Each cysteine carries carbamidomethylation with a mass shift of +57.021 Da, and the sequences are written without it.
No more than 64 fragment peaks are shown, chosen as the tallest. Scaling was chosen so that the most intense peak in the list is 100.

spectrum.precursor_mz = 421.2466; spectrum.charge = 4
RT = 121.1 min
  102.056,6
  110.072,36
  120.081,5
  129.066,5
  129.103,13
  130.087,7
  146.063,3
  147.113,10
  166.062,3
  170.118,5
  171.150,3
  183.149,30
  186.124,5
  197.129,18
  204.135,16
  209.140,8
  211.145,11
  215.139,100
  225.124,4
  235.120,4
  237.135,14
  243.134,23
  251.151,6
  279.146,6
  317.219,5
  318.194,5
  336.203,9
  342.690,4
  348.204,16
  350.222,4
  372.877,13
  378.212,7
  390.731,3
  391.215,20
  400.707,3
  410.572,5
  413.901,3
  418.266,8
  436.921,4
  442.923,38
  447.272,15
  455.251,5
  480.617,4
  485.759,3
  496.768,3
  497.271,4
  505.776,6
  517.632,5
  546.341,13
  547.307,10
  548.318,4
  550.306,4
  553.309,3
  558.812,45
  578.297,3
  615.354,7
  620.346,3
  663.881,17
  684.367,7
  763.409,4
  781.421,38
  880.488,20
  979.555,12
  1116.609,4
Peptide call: IEIPIHVVPHETIGK
ID confidence: confident
Next best: none found
Calculated mass: 1680.9563 Da; Error: +0.6 ppm; Intensity explained: 87%; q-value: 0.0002; Source protein: BRCA1/BRCA2-containing complex subunit 3 (BRCC3, A0A8V0YYR2); Taxon: Gallus gallus; Observed mass: 1680.957 Da; Order not shown by the fragments: I1-E2
Fragment annotation: y1 at 147.113, y2 at 204.135, y3 at 317.219, y4 at 418.266, y5 at 547.307, y6 at 684.367, y6(2+) at 342.690, y7 at 781.421, y7(2+) at 391.215, y8 at 880.488, y9 at 979.555, y10 at 1116.609, y10(2+) at 558.812, y10(3+) at 372.877, y11(2+) at 615.354, y11(3+) at 410.572, y12(2+) at 663.881, y12(3+) at 442.923, y13(3+) at 480.617, b2 at 243.134, y1-H2O at 129.103, y1-NH3 at 130.087, y2-H2O at 186.124, y7-H2O at 763.409, b2-H2O at 225.124, a2 at 215.139, internal-IP-CO at 183.149, internal-VP at 197.129, internal-HV-CO at 209.140, internal-IP at 211.145, internal-PH at 235.120, internal-HV at 237.135, internal-IH at 251.151, internal-HVV at 336.203, internal-PIH at 348.204, internal-IHV at 350.222, internal-PIHV at 447.272, internal-PIHVV at 546.341, internal-PHETI at 578.297, imm(E) at 102.056, imm(H) at 110.072

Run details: Sample details: organism: Gallus gallus; fraction: high-pH fraction 7. The sample was digested using trypsin. Instrument and fragmentation method: Q Exactive, HCD.